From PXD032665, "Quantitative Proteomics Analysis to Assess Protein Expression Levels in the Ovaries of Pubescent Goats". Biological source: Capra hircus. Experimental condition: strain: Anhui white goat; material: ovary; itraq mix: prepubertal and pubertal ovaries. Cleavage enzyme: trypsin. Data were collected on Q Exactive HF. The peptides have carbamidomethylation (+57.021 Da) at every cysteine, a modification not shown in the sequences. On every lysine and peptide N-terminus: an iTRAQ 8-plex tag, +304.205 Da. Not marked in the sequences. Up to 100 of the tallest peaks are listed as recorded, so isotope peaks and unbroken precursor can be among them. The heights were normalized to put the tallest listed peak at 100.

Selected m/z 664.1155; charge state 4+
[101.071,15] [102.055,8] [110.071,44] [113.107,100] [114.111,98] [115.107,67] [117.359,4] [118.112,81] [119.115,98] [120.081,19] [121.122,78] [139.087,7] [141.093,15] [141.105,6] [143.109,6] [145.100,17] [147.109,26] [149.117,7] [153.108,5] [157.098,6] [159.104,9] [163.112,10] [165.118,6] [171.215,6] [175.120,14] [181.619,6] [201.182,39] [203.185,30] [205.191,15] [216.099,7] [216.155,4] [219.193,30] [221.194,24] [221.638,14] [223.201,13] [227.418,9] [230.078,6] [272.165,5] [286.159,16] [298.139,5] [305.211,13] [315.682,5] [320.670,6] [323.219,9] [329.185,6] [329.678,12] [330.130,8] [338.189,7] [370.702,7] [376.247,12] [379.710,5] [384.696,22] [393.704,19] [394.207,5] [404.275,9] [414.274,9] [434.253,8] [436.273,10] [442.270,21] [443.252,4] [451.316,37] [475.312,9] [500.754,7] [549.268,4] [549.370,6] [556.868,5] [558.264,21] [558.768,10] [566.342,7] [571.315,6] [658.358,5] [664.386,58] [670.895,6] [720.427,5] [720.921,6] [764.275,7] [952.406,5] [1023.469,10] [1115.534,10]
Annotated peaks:
immonium Q: 101.07
immonium E: 102.06
immonium H: 110.07
reporter: 113.11
reporter: 114.11
reporter: 115.11
reporter: 118.11
reporter: 119.12
reporter: 121.12
b1++: 221.64
b2++: 286.16
cleaved tag: 305.21
b3-H2O++: 320.67
b3++: 329.68
internal VDD: 330.13
b4-H2O++: 384.70
b4++: 393.70
b4++ 13C: 394.21
a1: 414.27
b1: 442.27
y1: 451.32
b6++: 500.75
b7-H2O++: 549.27
b7++: 558.26
b7++ 13C: 558.77
y2: 566.34
b2: 571.32
b3: 658.36
y6++: 670.90
y7++: 720.43
b7: 1115.53
Proposed sequence: HESQVDDVVNDLKDK
Probability: 0.99
Modified residues: only the fixed ones
Chemical formula: C93[13C]21H189N30[15N]3O38
Precursor error: -5.9 ppm
Share of listed intensity explained: 61%
Backbone bonds with an ion: 10 of 14
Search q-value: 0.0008
Taxon: Capra hircus
Measured neutral mass: 2652.433 Da
Order not shown by the fragments: V5-D6, N10-K13